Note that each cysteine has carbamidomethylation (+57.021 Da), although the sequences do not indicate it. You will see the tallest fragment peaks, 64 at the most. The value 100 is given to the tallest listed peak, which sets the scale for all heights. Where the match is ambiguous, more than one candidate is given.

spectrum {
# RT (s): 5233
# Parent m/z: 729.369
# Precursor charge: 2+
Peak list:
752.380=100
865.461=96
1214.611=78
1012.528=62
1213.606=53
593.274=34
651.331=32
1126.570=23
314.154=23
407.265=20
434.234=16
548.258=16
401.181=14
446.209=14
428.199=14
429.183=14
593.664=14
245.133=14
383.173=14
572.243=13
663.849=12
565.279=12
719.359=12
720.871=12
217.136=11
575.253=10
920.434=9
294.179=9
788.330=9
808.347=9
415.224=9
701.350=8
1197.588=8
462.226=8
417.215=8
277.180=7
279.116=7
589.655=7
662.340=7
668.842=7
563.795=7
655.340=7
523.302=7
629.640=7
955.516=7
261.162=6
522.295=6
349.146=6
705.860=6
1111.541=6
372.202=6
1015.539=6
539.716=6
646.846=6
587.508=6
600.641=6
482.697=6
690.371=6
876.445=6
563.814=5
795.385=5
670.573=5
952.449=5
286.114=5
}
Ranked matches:
* MLSNFLTEDLFK (prob. 99%)
Chemical formula: C67H104N14O20S
Calculated monoisotopic mass: 1456.7272 Da
Matched intensity: 66%
Bonds covered: 10 of 11
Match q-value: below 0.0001
Observed mass: 1456.723 Da
What each peak is: y2 +FK = 294.179, y3 +L = 407.265, y4 +D = 522.295, y5 +E = 651.331, y6 +T = 752.380, y7 +L = 865.461, y8 +F = 1012.528, y9 +N = 1126.570, y9 2+ = 563.795, y10 +S = 1213.606, y11 2+ +L = 663.849, b2 +ML = 245.133, b4 +SN = 446.209, b5 +F = 593.274, y11-NH3 2+ = 655.340, b3-H2O = 314.154, b4-H2O = 428.199, b4-NH3 = 429.183, a2 = 217.136, a5 = 565.279, p-NH3 2+ = 720.871, y10 M+1 = 1214.611

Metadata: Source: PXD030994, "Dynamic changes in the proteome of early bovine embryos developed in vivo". Sample organism: Bos taurus. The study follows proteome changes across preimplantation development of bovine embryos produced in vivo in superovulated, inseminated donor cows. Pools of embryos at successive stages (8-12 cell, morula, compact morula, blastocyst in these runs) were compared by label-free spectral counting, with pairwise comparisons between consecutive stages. Enzyme used for proteolysis: trypsin. MS instrument: timsTOF Pro.